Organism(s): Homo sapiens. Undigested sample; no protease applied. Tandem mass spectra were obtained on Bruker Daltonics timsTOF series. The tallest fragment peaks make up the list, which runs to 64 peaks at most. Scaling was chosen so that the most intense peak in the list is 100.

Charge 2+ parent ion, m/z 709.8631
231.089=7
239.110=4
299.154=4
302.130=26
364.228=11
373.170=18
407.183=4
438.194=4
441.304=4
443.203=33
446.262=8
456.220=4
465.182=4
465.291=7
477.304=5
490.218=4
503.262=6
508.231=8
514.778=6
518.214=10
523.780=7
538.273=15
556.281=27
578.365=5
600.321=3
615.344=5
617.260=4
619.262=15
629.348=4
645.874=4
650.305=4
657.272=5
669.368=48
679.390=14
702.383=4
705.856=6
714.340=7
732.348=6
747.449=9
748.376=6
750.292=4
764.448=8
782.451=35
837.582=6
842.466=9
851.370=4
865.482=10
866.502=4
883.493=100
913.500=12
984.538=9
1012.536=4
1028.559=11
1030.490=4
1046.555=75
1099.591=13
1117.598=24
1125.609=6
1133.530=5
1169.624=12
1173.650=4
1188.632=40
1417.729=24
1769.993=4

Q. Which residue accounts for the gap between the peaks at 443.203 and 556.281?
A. Subtraction gives 113.078, which matches the residue mass of leucine or isoleucine (L/I) (113.084).

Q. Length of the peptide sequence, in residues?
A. 12 residues.

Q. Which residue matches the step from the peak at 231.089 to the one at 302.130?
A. The spacing comes out at 71.041. That corresponds to alanine (A), residue mass 71.037.

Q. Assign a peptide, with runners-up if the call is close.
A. TEAAYTLLLHTW - confident

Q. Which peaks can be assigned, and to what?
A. 443.203 [y3], 556.281 [y4], 669.368 [y5], 782.451 [y6], 883.493 [y7], 1046.555 [y8], 523.780 [y8++], 1117.598 [y9], 1188.632 [y10], 231.089 [b2], 302.130 [b3], 373.170 [b4], 538.273 [y4-H2O], 764.448 [y6-H2O], 865.482 [y7-H2O], 1028.559 [y8-H2O], 514.778 [y8-H2O++], 1099.591 [y9-H2O], 518.214 [b5-H2O], 619.262 [b6-H2O], 732.348 [b7-H2O], 239.110 [internal HT], 364.228 [internal LLH], 407.183 [internal AAYT], 441.304 [internal TLLL]

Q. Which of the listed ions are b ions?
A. b2, b3 and b4.

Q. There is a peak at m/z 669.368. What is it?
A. m/z 669.368 corresponds to y5, i.e. the last 5 residues (LLHTW), charge 1+.

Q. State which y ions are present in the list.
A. y3, y4, y5, y6, y7, y8, y9 and y10.

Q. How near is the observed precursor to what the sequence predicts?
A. The theoretical m/z is 709.8694, which gives an error of -8.8 ppm.